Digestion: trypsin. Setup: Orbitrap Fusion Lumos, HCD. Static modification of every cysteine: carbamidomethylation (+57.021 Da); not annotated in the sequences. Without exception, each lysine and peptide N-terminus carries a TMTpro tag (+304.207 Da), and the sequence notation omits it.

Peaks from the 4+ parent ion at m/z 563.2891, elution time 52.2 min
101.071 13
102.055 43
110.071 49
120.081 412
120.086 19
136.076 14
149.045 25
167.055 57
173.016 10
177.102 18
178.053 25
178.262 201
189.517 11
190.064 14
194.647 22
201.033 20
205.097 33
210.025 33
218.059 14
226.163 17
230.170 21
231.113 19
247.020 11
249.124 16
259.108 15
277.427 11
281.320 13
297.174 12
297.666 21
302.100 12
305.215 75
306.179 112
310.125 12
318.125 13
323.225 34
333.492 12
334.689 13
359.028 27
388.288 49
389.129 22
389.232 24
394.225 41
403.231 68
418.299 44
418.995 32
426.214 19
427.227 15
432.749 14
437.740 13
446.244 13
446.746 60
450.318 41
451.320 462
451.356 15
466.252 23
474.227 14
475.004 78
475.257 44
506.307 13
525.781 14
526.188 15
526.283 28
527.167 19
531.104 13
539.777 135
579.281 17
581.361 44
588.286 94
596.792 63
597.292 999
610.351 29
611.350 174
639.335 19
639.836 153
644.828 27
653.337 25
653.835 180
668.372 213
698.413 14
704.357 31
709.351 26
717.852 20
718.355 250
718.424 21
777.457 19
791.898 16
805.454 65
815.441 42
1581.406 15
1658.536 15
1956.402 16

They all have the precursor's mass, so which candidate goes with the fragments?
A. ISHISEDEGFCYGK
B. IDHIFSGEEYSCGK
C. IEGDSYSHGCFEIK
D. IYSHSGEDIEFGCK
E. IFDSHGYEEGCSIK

D: IYSHSGEDIEFGCK. Series b and y, matched ions: 3 for A, 6 for B, 4 for C, 17 for D and 3 for E.

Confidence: firm, 99%
Identified fragments: [(102.055, "Imm-E"), (110.071, "Imm-H"), (120.081, "Imm-F"), (136.076, "Imm-Y"), (177.102, "int(FG-CO)"), (190.064, "int(GC-CO)"), (205.097, "int(FG)"), (218.059, "int(GC)"), (226.163, "y(1)++"), (297.666, "y(2)-NH3++"), (302.100, "int(GED)"), (305.215, "whole tag"), (306.179, "y(2)++"), (334.689, "y(3)++"), (389.129, "int(SGED)"), (394.225, "b(4)-H2O++"), (403.231, "b(4)++"), (418.299, "b(1)"), (437.740, "b(5)-H2O++"), (446.746, "b(5)++"), (451.320, "y(1)"), (466.252, "b(6)-H2O++"), (475.257, "b(6)++"), (539.777, "b(7)++"), (581.361, "b(2)"), (588.286, "b(8)-H2O++"), (597.292, "b(8)++"), (611.350, "y(2)"), (644.828, "b(9)-H2O++"), (653.835, "b(9)++"), (668.372, "y(3)"), (709.351, "b(10)-H2O++"), (718.355, "b(10)++"), (777.457, "a(4)"), (805.454, "b(4)"), (815.441, "y(4)")]